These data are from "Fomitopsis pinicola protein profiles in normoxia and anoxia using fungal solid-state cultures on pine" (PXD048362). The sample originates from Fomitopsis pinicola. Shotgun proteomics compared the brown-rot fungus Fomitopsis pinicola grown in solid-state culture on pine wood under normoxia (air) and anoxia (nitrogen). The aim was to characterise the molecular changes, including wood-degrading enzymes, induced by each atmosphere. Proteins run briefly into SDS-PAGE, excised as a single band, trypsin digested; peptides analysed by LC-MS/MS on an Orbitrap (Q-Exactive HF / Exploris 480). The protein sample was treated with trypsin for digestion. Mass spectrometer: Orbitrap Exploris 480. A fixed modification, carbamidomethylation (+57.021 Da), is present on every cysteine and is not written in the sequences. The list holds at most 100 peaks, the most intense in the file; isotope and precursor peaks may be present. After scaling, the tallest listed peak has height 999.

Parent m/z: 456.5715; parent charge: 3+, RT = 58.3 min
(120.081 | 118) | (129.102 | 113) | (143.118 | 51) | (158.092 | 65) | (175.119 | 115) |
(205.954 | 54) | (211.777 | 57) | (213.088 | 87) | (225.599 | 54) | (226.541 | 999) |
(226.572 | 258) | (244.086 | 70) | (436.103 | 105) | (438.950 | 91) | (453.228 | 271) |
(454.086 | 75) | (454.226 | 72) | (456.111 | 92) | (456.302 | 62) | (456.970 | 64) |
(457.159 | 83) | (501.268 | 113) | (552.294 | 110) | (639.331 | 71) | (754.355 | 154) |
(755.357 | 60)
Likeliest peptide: TKGDVLDSVMFR
Estimated probability: 0.99
Modified residues: none
Formula: C59H98N16O19S
Calculated mass: 1366.6915 Da
Error: +0.9 ppm
Matched intensity: 31%
Precursor neutral mass: 1366.693 Da
Residues whose order the peaks leave open: T1-V5, M10-F11
Peaks accounted for: [(175.119, "y1+"), (453.228, "y3+"), (552.294, "y4+"), (639.331, "y5+"), (754.355, "y6+"), (501.268, "b5+"), (158.092, "y1-NH3+"), (120.081, "imm F"), (755.357, "y6+ 13C")]